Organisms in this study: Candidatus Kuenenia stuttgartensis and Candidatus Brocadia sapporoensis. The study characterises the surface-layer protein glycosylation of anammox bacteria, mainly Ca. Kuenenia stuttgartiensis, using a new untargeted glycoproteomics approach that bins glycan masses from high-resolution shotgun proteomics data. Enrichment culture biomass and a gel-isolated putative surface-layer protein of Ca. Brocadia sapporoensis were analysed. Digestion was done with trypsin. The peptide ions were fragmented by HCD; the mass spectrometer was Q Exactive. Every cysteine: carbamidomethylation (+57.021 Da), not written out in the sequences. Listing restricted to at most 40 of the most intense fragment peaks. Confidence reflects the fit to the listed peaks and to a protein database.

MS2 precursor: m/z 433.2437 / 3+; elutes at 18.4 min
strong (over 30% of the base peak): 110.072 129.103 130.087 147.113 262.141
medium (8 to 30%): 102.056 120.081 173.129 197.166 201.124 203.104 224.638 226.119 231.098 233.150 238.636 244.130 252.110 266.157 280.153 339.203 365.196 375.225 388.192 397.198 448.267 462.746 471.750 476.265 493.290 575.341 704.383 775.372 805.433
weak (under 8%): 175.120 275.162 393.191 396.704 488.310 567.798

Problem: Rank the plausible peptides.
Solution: KLNHTESLLDK (99%)

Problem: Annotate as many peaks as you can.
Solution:
129.103,y1-H2O
130.087,y1-NH3
147.113,y1
262.141,y2
110.072,Imm-H
375.225,y3
575.341,y5
252.110,int(NH)
805.433,y7
173.129,int(SL-CO)
201.124,int(SL)
493.290,b4
339.203,b3-NH3
704.383,y6
476.265,b4-NH3
397.198,b7-NH3²⁺
365.196,int(LNH)
462.746,y8-H2O²⁺
471.750,y8²⁺
231.098,int(TE)
102.056,Imm-E
203.104,int(TE-CO)
244.130,y2-H2O
238.636,b4-NH3²⁺
567.798,b10-NH3²⁺
396.704,b7-H2O²⁺
488.310,y4

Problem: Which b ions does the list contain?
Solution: b4.